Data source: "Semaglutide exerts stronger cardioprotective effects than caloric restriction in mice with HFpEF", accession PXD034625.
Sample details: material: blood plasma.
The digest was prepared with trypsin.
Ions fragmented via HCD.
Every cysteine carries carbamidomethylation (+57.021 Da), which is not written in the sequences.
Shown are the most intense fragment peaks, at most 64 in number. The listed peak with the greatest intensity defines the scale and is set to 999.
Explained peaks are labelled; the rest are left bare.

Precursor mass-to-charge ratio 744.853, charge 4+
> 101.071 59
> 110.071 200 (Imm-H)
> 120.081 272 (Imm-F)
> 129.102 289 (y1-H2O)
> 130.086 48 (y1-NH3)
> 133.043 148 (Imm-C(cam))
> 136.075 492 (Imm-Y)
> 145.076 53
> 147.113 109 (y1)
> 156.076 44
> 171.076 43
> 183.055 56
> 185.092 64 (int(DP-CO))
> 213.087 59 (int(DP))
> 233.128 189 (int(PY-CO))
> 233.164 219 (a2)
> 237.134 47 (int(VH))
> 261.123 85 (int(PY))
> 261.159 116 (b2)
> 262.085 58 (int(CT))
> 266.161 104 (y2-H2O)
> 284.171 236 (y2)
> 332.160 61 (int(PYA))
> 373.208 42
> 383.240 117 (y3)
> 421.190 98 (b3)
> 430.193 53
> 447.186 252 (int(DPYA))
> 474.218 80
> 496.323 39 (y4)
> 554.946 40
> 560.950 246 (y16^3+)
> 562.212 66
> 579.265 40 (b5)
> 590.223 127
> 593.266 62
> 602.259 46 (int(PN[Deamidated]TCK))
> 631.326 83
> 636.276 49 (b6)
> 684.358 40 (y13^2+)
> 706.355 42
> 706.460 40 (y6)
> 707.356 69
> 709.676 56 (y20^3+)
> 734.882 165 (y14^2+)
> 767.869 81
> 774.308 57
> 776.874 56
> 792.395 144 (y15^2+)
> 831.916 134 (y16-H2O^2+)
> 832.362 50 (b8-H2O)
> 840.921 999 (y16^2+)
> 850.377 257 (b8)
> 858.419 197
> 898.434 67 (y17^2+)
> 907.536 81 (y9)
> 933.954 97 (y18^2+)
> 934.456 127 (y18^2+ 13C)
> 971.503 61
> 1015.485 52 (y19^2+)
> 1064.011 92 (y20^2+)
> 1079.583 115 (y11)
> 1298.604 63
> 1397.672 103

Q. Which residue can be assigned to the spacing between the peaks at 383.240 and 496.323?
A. Measured gap 113.083 versus residue mass 113.084: a match to leucine or isoleucine (L/I).

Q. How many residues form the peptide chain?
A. 28 residues in total.

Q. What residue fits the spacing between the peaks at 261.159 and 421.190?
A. Subtraction gives 160.031, which matches the residue mass of cysteine (C) with carbamidomethylation (160.031).

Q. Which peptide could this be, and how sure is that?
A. FLCTGGVDPYADPN[Deamidated]TCKGDSGGPLIVHK
P(correct): 0.99
Next best: -

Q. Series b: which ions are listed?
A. b2, b3, b5, b6 and b8.

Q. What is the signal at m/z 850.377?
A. At m/z 850.377 the ion is b8, which denotes the first 8 residues (FLCTGGVD), charge 1+.

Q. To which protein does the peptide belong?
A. Complement factor B (Cfb, P04186), residues 677 to 704 (other genes whose proteins hold it: 1).

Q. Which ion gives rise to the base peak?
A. The peak at m/z 840.921 comes from y16^2+, that is, the last 16 residues (PNTCKGDSGGPLIVHK), charge 2+.